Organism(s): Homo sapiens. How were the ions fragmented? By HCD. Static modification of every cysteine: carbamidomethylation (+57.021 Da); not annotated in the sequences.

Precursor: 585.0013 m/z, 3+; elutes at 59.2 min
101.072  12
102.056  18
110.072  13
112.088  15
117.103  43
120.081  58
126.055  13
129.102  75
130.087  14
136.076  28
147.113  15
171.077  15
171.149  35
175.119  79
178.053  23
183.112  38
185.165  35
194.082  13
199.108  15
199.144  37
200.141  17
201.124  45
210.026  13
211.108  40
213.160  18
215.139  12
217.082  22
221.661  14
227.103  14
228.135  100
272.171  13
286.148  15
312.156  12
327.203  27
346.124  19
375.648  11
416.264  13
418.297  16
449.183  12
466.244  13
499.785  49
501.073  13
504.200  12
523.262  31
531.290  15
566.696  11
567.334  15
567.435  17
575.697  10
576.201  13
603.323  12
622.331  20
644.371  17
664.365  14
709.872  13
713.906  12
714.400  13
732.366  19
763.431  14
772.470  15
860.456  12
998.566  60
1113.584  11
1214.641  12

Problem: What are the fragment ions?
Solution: y1 (175.119), y3 (416.264), y4 (531.290), y5 (644.371), y6 (772.470), y8 (998.566), y8++ (499.785), y9 (1113.584), y10 (1214.641), y11++ (664.365), y12++ (713.906), y13++ (763.431), b2 (228.135), b3 (327.203), b2-NH3 (211.108), a2 (200.141), imm Q (101.072), imm E (102.056), imm R-NH3 (112.088)

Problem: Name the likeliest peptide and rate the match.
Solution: VQVVITDPEKLDQIR - secure, 99%

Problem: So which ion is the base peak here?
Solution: You are looking at b2 at m/z 228.135, which corresponds to the first 2 residues (VQ), charge 1+.

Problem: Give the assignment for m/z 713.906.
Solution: At m/z 713.906 the ion is y12++, which denotes the last 12 residues (VITDPEKLDQIR), charge 2+.